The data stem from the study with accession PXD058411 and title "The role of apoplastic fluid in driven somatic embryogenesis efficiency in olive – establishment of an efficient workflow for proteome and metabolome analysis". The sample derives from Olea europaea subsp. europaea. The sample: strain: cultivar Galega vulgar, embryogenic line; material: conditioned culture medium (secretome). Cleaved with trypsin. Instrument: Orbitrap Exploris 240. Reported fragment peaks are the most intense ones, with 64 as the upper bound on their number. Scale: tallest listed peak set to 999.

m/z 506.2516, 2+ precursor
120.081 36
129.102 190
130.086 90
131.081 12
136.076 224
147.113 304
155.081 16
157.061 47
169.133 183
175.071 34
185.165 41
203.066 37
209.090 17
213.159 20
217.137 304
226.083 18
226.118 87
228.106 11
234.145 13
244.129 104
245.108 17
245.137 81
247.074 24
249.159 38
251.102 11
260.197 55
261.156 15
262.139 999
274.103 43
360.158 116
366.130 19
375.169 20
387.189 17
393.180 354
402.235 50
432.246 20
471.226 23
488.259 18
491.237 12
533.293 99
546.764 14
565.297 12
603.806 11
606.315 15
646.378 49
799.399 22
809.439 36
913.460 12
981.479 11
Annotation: y1 +K at 147.113; y2 +L at 260.197; y4 +GD at 432.246; y5 +T at 533.293; y6 +I at 646.378; y7 +Y at 809.439; b2 +SD at 203.066; b3 +Y at 366.130; y1-H2O at 129.102; y1-NH3 at 130.086; a2 at 175.071; internal TGD at 274.103; internal ITGD at 387.189; imm Y at 136.076
Peptide candidates:
1. SDYITGDLK (confidence 99%)
PTMs: none | Chemical formula: C44H70N10O17 | Precursor error: -3.4 ppm | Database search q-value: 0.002 | Protein's organism: Olea europaea | Precursor neutral mass: 1010.489 Da | Residues whose order the peaks leave open: S1-D2, G6-D7